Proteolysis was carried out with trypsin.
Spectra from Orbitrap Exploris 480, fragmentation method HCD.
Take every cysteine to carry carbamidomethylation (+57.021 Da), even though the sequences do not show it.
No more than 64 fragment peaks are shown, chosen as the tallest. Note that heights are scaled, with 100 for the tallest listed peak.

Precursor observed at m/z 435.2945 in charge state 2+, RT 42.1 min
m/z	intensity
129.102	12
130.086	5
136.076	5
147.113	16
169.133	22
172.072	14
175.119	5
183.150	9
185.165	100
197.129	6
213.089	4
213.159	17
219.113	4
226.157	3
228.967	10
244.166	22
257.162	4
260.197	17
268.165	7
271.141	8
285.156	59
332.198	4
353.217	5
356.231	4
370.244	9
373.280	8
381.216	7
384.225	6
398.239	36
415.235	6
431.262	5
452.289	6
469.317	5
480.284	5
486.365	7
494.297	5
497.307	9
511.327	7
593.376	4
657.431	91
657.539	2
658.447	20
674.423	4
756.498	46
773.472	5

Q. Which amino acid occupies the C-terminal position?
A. K, that is, lysine.

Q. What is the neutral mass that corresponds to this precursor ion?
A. First m/z − 1.00728, then × 2: 868.574 Da.

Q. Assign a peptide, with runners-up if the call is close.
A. IVGNLLIK
Certainty: 99%
Alternatives: -

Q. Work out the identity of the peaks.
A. 129.102 -> y1-18 | 130.086 -> y1-17 | 147.113 -> y1 | 172.072 -> internal-GN | 185.165 -> a2 | 213.159 -> b2 | 260.197 -> y2 | 271.141 -> internal-VGN | 285.156 -> internal-GNL | 356.231 -> a4 | 373.280 -> y3 | 384.225 -> b4 | 398.239 -> internal-GNLL | 480.284 -> b5-17 | 486.365 -> y4 | 497.307 -> b5 | 657.431 -> y6 | 756.498 -> y7

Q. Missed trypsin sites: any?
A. Zero missed sites.

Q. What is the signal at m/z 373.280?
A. m/z 373.280 is due to y3, that is, the last 3 residues (LIK), charge 1+.

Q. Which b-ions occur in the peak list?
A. b2, b4 and b5.